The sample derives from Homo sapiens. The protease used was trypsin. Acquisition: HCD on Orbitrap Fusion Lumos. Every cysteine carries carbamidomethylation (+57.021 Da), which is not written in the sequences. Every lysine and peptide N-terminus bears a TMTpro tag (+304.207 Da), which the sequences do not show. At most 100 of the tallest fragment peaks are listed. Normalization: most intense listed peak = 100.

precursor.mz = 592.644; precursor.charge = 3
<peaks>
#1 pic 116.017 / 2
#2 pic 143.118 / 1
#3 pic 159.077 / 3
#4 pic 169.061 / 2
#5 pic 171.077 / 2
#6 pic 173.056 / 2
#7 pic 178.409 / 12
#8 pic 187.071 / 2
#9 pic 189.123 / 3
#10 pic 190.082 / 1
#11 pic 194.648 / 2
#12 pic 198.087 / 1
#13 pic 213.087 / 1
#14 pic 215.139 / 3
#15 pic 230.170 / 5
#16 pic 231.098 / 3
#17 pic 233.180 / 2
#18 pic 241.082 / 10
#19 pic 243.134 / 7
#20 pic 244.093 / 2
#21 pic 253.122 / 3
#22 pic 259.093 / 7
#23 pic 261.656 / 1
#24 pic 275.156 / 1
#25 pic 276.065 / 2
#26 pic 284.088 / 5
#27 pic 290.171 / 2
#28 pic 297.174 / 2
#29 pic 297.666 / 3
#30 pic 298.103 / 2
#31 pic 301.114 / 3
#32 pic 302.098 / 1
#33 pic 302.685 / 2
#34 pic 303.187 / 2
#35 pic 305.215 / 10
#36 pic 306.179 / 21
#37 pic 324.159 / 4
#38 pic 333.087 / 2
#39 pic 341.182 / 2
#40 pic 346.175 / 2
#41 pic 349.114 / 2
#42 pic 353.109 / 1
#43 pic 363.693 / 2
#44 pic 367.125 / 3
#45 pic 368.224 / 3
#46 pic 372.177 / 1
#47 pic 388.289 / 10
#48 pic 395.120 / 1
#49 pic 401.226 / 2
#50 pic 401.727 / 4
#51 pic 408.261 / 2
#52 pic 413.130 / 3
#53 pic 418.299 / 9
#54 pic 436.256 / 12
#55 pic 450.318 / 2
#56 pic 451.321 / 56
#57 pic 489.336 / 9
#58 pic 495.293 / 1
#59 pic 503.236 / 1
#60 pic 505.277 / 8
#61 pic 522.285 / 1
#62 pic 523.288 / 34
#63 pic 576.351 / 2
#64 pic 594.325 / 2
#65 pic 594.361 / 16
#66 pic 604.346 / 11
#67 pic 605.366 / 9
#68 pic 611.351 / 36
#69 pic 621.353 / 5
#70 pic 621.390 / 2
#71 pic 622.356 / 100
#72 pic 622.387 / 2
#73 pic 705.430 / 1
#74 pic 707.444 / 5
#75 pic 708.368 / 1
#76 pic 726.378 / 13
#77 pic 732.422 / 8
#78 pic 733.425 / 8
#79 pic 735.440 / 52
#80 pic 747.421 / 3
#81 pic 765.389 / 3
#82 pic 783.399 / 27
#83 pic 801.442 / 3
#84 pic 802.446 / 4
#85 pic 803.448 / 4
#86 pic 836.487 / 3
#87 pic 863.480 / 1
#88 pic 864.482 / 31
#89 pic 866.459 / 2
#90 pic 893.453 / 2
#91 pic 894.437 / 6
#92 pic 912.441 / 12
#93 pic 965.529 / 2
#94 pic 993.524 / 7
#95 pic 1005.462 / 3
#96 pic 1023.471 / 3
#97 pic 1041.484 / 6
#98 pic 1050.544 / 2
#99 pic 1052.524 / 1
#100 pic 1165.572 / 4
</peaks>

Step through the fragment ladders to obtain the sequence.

The 3+ precursor at m/z 592.644 corresponds to a neutral mass of 1774.910 Da.

Beginning at water plus a proton (19.018), read the y ions from the C-terminus:
y1 451.321: +432.303 = K(+304.21)
y2 611.351: +160.030 = C(+57.02)
y3 726.378: +115.027 = D
y4 783.399: +57.021 = G
y5 912.441: +129.042 = E
y6 1041.484: +129.043 = E
Interval from the last y ion to the full peptide (MH+): 734.43 = an unresolved gap

The b ions, taken from the N-terminus, build up from a proton (1.007):
b1 436.256: +435.249 = M with the terminal +304.21
b2 523.288: +87.032 = S
b3 622.356: +99.068 = V
b4 735.440: +113.084 = L/I
b5 864.482: +129.042 = E
b6 993.524: +129.042 = E
b7 1050.544: +57.020 = G
b8 1165.572: +115.028 = D
Step from the final b ion to the whole peptide (MH+ - H2O): 592.33 = maybe C(+57.02) + K(+304.21); order not shown

With a calculated mass of 1774.909 Da, MSVIEEGDCK is the matched peptide. The masses do not tell L from I, so that choice is not read from the ladders.

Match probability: 99%
Peaks accounted for: 159.077 is internal-EG-28; 169.061 is internal-EG-18; 173.056 is internal-GD; 187.071 is internal-EG; 215.139 is internal-IE-28; 231.098 is internal-EE-28; 241.082 is internal-EE-18; 243.134 is internal-IE; 259.093 is internal-EE; 276.065 is internal-DC; 284.088 is internal-EGD-18; 297.666 is y2-17^2; 302.098 is internal-EGD; 305.215 is whole tag; 306.179 is y2^2; 333.087 is internal-GDC; 363.693 is y3^2; 372.177 is internal-IEE; 408.261 is a1; 436.256 is b1; 451.321 is y1; 495.293 is a2; 505.277 is b2-18; 523.288 is b2; 594.325 is y2-17; 594.361 is a3; 604.346 is b3-18; 611.351 is y2; 622.356 is b3; 707.444 is a4; 708.368 is y3-18; 726.378 is y3; 735.440 is b4; 765.389 is y4-18; 783.399 is y4; 836.487 is a5; 864.482 is b5; 894.437 is y5-18; 912.441 is y5; 965.529 is a6; 993.524 is b6; 1023.471 is y6-18; 1041.484 is y6; 1050.544 is b7; 1165.572 is b8